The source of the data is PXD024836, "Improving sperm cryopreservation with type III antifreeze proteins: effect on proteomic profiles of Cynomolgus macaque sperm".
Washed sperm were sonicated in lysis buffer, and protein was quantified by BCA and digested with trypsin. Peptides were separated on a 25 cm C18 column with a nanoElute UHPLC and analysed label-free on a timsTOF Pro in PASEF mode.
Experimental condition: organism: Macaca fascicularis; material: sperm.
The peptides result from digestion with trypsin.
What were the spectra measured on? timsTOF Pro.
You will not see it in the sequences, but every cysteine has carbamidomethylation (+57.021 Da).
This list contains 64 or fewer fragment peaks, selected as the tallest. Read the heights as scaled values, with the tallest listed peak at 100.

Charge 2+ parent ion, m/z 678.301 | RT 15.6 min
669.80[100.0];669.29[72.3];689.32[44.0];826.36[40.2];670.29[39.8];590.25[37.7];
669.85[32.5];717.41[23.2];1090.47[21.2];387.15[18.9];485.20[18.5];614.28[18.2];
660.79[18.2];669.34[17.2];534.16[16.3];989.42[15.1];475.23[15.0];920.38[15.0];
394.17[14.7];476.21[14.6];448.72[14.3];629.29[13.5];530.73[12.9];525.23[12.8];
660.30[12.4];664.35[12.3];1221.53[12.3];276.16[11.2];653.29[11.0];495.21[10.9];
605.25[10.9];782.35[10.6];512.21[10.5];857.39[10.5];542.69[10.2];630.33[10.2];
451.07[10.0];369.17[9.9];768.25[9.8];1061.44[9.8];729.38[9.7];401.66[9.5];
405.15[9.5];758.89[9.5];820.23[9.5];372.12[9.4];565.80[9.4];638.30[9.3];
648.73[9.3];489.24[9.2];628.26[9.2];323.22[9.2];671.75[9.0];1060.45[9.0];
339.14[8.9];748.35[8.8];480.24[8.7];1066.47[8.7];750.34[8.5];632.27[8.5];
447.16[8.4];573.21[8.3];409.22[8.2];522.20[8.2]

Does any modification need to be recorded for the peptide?
No modification to report.

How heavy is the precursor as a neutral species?
1354.587 Da, which is the difference m/z − 1.00728 multiplied by 2.

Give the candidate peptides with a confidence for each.
QHTYHVDANDR (0.99)

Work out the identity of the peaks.
p-NH3^2 = 669.80, p-H2O^2 = 669.29, y6 = 689.32, y7 = 826.36, y5 = 590.25, y9 = 1090.47, y3-NH3 = 387.15, y10^2 = 614.28, y8 = 989.42, y4 = 475.23, b9-NH3^2 = 525.23, y8^2 = 495.21, b6-H2O = 748.35, b9 = 1066.47

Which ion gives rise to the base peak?
Ion: p-NH3^2. m/z: 669.80. Corresponds to the whole peptide after loss of ammonia.